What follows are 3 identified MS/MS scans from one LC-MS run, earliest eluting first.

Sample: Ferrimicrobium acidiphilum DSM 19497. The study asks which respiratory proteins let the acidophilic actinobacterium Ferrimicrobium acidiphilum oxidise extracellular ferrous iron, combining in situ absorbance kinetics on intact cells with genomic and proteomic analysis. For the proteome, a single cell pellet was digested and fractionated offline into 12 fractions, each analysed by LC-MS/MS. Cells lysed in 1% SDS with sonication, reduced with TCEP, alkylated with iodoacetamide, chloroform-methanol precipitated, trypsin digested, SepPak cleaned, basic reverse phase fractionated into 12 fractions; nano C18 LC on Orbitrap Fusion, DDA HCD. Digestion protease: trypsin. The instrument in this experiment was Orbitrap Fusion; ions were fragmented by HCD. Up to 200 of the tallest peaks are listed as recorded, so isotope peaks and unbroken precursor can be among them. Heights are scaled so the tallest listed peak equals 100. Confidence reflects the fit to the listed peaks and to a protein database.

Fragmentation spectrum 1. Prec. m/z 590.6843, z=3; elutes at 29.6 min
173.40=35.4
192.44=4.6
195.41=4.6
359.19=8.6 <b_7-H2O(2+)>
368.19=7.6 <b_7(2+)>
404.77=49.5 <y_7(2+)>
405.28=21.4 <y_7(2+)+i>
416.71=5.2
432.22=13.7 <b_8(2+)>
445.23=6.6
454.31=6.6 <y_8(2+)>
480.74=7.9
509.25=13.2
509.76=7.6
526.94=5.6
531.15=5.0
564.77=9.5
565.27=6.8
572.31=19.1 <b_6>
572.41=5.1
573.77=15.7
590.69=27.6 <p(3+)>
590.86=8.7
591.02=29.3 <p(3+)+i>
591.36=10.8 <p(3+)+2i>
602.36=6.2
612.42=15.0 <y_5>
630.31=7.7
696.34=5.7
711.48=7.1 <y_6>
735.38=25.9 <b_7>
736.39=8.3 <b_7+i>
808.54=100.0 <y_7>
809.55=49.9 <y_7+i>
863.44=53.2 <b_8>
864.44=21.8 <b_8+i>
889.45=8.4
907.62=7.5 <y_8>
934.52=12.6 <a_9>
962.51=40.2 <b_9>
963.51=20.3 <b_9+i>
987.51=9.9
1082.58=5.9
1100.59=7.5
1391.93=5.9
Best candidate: RVGGTTYQVPVLVKPR 90%
Chemical formula: C80H136N24O21 | Mass error: -0.1 ppm | Organism: Ferrimicrobium acidiphilum | Observed mass: 1769.031 Da | Order not shown by the fragments: R1-T6, L12-R16

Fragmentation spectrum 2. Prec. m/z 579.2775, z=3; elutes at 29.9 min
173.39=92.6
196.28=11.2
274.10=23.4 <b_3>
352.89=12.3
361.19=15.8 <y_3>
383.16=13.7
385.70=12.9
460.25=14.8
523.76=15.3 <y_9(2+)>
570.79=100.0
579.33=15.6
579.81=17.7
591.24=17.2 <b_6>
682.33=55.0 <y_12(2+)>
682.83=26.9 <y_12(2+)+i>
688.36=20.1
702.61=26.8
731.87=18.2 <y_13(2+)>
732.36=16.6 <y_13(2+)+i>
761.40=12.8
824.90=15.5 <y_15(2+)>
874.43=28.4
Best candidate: SGEVAM(+15.99)VKDVLDDGER 90%
Chemical formula: C70H118N20O29S | Mass error: +0.7 ppm | Organism: Ferrimicrobium acidiphilum | Observed mass: 1734.811 Da | Order not shown by the fragments: G2-E3, A5-M6, K8-D13, G14-R16

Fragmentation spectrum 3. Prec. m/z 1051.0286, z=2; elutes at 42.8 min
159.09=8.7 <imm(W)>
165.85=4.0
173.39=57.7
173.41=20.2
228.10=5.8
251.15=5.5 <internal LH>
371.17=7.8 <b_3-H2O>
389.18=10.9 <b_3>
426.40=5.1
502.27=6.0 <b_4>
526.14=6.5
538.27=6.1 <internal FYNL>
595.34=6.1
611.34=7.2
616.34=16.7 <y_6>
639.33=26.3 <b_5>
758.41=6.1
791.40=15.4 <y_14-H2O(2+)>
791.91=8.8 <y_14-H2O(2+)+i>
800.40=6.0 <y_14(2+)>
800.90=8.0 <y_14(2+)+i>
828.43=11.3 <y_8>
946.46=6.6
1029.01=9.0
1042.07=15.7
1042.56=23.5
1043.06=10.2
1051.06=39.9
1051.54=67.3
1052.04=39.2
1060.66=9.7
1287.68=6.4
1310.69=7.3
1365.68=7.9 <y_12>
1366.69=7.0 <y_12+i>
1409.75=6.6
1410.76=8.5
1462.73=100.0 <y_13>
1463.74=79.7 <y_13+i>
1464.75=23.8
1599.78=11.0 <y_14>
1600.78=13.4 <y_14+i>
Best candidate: TTWLHPFYNLPDVGIGDR 90%
Chemical formula: C98H141N25O27 | Mass error: -0.1 ppm | Organism: Ferrimicrobium acidiphilum | Observed mass: 2100.043 Da | Order not shown by the fragments: T1-W3, F7-L10, P11-D12, V13-R18